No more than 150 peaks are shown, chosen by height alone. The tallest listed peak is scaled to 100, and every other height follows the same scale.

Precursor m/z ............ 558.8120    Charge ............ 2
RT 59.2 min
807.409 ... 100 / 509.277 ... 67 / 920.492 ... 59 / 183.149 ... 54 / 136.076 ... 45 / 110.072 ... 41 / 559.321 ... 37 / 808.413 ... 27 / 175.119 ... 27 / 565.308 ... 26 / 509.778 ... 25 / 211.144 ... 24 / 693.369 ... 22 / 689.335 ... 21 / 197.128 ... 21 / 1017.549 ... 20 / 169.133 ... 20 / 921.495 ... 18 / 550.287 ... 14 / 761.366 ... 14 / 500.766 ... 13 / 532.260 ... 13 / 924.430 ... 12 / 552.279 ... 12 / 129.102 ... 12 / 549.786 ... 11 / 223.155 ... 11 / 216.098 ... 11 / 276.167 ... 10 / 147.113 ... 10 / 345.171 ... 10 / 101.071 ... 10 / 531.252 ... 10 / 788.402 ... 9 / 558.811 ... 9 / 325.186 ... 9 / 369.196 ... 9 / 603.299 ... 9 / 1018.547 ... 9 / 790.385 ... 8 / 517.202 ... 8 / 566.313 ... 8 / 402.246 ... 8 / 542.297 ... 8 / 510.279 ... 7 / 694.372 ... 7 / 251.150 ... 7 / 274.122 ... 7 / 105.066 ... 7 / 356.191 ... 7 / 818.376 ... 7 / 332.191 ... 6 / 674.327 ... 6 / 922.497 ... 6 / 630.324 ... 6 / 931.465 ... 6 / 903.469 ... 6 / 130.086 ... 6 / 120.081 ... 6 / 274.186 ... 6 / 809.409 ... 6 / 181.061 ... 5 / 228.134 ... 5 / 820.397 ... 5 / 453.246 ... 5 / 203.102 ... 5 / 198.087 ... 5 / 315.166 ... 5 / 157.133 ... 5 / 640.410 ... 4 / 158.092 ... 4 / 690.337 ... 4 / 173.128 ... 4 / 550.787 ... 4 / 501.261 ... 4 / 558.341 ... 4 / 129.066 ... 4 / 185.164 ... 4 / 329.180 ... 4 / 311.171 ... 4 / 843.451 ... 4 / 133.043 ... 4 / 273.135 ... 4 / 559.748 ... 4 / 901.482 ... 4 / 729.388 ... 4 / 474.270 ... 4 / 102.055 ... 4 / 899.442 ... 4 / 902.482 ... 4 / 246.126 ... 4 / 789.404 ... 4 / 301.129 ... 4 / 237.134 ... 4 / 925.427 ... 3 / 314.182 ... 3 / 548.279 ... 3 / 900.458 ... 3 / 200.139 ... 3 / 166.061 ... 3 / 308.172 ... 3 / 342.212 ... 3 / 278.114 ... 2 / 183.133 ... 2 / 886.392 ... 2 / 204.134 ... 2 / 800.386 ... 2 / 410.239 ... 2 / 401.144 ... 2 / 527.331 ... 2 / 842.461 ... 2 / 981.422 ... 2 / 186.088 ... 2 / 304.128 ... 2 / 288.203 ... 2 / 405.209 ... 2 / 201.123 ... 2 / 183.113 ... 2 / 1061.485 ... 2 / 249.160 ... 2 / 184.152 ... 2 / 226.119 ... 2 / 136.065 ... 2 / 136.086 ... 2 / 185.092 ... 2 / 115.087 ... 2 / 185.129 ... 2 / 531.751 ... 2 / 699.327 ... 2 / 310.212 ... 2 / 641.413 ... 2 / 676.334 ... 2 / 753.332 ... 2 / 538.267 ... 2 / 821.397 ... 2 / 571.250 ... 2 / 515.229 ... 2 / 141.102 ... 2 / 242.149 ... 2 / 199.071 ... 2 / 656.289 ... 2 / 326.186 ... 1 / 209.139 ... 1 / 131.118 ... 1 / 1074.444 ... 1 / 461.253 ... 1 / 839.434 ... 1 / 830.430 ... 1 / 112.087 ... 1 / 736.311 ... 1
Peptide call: VPLNQYQVR
Certainty: 0.99
Could also be: none close
Chemical formula: C50H81N15O14; Error: +0.6 ppm; Matched intensity: 55%; Cleavages seen: 8 of 8; Order not shown by the fragments: none
Peak identities: 175.12 y1, 274.19 y2, 402.25 y3, 565.31 y4, 693.37 y5, 807.41 y6, 920.49 y7, 1017.55 y8, 509.28 y8^2+, 197.13 b2, 310.21 b3, 158.09 y1-NH3, 548.28 y4-NH3, 676.33 y5-NH3, 790.39 y6-NH3, 903.47 y7-NH3, 500.77 y8-NH3^2+, 169.13 a2, 558.81 prec^2+, 183.15 int PL-CO, 200.14 int LN-CO, 211.14 int PL, 228.13 int LN, 325.19 int PLN, 356.19 int LNQ, 453.25 int PLNQ, 101.07 imm Q, 112.09 imm R-NH3, 136.08 imm Y, 184.15 int PL-CO isotope, 509.78 y8^2+ isotope, 510.28 y8^2+ 2nd isotope, 566.31 y4 isotope, 694.37 y5 isotope, 808.41 y6 isotope, 809.41 y6 2nd isotope, 921.50 y7 isotope, 922.50 y7 2nd isotope, 1018.55 y8 isotope

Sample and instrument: Source species: Homo sapiens. Sample details: material: ejaculated spermatozoa. Protease for the digest: trypsin. Fragmentation was carried out by HCD.